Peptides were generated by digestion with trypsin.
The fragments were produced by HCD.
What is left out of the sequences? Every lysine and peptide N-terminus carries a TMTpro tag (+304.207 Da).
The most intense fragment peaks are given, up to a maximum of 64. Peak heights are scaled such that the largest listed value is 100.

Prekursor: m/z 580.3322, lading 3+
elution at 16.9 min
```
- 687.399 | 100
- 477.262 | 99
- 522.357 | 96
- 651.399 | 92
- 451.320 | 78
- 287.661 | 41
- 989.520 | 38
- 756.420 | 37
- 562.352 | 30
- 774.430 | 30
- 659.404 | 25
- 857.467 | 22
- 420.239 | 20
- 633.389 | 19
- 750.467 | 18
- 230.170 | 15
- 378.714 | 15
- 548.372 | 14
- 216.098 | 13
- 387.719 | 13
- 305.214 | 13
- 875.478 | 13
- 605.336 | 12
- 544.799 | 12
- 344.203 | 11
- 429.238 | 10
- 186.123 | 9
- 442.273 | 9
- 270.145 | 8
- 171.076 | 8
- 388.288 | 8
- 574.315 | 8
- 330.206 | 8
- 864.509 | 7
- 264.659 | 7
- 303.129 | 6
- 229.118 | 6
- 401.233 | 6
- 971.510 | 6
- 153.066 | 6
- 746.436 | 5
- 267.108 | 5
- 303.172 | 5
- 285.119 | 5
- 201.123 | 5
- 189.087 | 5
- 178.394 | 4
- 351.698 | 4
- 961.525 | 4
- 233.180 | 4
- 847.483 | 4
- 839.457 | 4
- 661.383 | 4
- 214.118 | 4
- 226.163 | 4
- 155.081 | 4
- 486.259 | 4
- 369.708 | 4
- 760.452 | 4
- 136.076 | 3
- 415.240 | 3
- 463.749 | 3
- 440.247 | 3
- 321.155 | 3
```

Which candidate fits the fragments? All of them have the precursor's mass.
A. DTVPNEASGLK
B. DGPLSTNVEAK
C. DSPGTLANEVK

B: DGPLSTNVEAK. Tally of matched b and y ions: 3 for A, 13 for B and 5 for C.

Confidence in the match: almost certain
Matched peaks: b4+ (687.40), b2+ (477.26), y2+ (522.36), y3+ (651.40), y1+ (451.32), b7+ (989.52), b5-H2O+ (756.42), b5+ (774.43), a4+ (659.40), b6-H2O+ (857.47), b1+ (420.24), y3-H2O+ (633.39), y4+ (750.47), int. TN (216.10), tag ion (305.21), b6+ (875.48), int. NV-CO (186.12), int. ST-H2O (171.08), b3+ (574.32), y5+ (864.51), int. STN (303.13), int. VE (229.12), b7-H2O+ (971.51), a5+ (746.44), int. STN-H2O (285.12), int. LS (201.12), int. ST (189.09), a7+ (961.53), y5-NH3+ (847.48), int. NV (214.12), y1++ (226.16), int. GP (155.08)